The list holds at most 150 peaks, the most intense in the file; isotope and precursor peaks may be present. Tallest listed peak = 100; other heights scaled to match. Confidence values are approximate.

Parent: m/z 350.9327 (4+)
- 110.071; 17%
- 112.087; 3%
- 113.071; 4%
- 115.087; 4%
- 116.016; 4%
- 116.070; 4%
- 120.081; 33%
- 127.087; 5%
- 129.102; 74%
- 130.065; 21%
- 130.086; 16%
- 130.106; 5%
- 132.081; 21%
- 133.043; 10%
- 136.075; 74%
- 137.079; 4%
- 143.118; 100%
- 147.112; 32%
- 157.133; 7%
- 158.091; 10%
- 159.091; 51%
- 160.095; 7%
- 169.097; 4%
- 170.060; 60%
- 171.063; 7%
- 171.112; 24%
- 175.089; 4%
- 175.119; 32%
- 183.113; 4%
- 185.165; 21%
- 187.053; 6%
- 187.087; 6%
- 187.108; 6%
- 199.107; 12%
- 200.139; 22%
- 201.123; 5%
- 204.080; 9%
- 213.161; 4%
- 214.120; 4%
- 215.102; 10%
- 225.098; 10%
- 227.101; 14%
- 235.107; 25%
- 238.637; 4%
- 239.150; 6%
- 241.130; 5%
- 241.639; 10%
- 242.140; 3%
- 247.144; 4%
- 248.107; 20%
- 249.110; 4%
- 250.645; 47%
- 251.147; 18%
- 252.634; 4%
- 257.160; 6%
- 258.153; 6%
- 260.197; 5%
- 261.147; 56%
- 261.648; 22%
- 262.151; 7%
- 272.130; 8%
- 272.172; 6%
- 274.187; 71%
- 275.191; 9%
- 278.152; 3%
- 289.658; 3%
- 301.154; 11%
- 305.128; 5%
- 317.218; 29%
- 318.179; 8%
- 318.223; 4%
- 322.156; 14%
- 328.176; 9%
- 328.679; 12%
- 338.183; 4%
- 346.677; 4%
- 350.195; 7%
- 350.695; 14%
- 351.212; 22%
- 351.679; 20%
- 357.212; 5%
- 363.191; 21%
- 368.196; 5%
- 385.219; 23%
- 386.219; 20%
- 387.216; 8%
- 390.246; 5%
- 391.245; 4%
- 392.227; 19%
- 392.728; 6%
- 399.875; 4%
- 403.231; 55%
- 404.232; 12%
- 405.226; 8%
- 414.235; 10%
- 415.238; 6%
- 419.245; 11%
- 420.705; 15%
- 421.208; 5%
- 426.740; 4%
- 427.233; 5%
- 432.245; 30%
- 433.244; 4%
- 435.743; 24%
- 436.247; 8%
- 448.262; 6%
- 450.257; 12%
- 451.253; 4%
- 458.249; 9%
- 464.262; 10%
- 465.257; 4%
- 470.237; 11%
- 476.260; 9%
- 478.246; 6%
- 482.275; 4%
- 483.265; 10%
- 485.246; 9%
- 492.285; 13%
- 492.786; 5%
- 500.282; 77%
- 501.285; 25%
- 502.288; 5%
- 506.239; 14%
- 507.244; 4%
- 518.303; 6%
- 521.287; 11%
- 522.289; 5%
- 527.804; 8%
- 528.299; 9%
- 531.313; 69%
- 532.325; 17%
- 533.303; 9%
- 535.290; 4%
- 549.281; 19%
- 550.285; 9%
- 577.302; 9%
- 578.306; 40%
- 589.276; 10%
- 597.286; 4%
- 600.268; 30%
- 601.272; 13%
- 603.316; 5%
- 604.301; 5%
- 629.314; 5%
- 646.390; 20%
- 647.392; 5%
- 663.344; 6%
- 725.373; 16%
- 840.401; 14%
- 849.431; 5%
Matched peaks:
- imm(H), 110.07
- imm(R-NH3), 112.09
- y2-NH3++, 116.07
- y1-H2O+, 129.10
- y1-NH3+, 130.09
- y1-H2O+ 13C, 130.11
- imm(C(cam)), 133.04
- y1+, 147.11
- imm(W), 159.09
- imm(W) 13C, 160.10
- y4-H2O++, 258.15
- p-NH3++++, 346.68
- y6++, 392.23
- y6++ 13C, 392.73
- y7-H2O++, 426.74
- y7-NH3++, 427.23
- y7++, 435.74
- y7++ 13C, 436.25
- y8++, 492.29
- y8++ 13C, 492.79
- y9++, 527.80
- y4+, 533.30
- y5+, 646.39
- y5+ 13C, 647.39
Candidate sequences: {"WC[+57.0215]ALSHLERTK": "good, 90%"}
Elemental formula: C61H97N19O17S; Theoretical neutral mass: 1399.7031 Da; Mass error: -1.0 ppm; Cleavages seen: 7 of 10; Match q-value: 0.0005; Measured neutral mass: 1399.702 Da; Order taken from the database: W1-C2, E8-T10

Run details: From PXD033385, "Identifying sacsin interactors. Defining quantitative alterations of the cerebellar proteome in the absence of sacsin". The study's record names Homo sapiens and Mus musculus. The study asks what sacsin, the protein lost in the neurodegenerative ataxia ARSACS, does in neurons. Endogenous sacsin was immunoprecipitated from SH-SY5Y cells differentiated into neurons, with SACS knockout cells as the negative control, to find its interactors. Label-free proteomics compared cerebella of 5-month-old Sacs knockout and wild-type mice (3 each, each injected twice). Conditions of this sample: strain: C57BL/6; material: cerebellum; genotype: wild type; extract: whole tissue lysate (8 M urea); method: Orbitrap Exploris 480. The protein sample was treated with trypsin for digestion. Fragmentation: HCD.